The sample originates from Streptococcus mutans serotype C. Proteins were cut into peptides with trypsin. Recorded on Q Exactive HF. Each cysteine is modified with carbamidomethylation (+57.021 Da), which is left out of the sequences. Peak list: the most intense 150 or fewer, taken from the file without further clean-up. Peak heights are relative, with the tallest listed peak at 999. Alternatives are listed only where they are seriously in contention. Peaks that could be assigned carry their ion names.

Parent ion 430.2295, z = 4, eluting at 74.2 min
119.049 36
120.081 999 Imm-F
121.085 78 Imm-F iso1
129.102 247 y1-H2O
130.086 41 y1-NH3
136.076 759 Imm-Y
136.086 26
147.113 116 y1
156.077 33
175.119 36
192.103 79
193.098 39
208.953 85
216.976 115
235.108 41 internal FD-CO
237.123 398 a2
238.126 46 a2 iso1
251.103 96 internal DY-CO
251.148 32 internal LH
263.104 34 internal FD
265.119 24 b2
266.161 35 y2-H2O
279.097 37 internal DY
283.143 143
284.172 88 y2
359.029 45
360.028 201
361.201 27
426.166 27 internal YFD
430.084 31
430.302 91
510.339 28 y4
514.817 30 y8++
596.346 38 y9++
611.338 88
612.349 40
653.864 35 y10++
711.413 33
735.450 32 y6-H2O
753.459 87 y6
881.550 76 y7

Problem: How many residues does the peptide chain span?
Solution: Residues: 13.

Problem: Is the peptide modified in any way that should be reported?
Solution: No, none.

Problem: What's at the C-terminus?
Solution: The residue is lysine (K).

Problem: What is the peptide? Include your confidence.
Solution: TYFDYFKDKLLHK [0.99]

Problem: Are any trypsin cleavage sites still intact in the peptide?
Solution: The missed-cleavage count is 2, with no cut after K7 and K9.

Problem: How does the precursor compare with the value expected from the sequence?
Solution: Theoretical m/z 430.2292; mass error +0.8 ppm.